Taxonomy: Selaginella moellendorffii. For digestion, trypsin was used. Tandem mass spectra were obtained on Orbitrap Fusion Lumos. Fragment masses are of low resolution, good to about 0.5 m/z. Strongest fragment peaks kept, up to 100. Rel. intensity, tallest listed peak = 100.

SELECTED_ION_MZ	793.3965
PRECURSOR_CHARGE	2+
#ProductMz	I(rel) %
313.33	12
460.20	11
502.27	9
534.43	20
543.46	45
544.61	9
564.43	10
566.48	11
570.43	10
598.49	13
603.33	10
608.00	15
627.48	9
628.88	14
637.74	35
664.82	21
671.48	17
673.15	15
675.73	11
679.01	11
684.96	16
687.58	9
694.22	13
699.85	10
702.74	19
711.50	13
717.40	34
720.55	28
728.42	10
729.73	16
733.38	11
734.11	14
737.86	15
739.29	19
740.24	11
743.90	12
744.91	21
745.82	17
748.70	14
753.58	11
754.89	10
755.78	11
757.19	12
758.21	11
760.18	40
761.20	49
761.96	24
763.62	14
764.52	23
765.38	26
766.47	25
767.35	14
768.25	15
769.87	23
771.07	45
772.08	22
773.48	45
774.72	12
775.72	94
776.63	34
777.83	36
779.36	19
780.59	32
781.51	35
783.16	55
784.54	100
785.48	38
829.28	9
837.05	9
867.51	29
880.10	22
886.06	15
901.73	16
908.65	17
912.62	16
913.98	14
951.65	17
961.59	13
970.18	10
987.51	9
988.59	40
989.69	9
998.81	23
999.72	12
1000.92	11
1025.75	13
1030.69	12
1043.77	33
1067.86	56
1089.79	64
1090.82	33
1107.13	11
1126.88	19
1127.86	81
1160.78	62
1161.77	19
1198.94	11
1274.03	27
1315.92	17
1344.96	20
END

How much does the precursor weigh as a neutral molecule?
1584.778 Da, calculated as (m/z − 1.00728) × 2.

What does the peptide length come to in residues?
15 residues long.

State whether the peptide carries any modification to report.
No, nothing to report.

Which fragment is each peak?
y5: 543.46
y6: 671.48
y8: 901.73
y9: 988.59
y10: 1089.79
y11: 1160.78
y12++: 637.74
y13: 1344.96
y13++: 673.15
b3: 313.33
b6: 598.49
b10: 1043.77
b10-H2O: 1025.75
parent-H2O++: 784.54
y5 isotope: 544.61
y9 isotope: 989.69
y10 isotope: 1090.82
y11 isotope: 1161.77

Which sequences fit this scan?
LQALATSDDQPEAAR
Confidence: very strong, 99%
Lower-ranked matches: -